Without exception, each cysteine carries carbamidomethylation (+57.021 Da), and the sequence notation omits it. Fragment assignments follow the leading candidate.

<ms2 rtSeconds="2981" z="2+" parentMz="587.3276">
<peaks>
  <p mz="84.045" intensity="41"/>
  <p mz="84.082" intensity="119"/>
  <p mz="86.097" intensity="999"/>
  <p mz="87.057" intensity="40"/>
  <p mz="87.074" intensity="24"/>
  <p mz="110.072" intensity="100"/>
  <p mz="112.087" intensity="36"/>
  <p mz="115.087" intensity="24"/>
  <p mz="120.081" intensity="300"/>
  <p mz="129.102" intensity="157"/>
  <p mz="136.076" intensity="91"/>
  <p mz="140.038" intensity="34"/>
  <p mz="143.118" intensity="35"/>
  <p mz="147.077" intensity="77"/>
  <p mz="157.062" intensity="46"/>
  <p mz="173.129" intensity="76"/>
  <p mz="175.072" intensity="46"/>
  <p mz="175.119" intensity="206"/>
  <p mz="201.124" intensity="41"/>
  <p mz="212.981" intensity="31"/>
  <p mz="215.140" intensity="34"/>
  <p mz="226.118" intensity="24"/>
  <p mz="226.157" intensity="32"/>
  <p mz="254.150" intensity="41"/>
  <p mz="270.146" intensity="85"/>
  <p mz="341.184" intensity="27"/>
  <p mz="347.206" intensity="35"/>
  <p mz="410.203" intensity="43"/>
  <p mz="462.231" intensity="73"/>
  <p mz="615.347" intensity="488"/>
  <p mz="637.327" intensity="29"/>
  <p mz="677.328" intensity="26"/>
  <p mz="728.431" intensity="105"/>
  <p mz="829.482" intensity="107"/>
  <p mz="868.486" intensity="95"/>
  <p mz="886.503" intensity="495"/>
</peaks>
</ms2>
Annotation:
mz,ion
175.12,y1
615.35,y5
728.43,y6
829.48,y7
886.50,y8
175.07,b2
868.49,y8-H2O
157.06,b2-H2O
270.15,b3-H2O
147.08,a2
173.13,int(SI-CO)
201.12,int(SI)
215.14,int(TL)
84.05,imm(E-H2O)
86.10,imm(L/I)
112.09,imm(R-NH3)
Best candidate: SSIGTLPLTER
Estimated probability: 99%
Calculated mass: 1172.6401 Da; Precursor mass error: +0.5 ppm; Matched intensity: 70%; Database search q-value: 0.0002; Residues the ladder does not order: P7-E10

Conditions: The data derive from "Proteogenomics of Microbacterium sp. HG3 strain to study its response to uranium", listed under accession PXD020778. Species of origin: Microbacterium sp. The digesting enzyme was trypsin. Instrument: Q Exactive HF.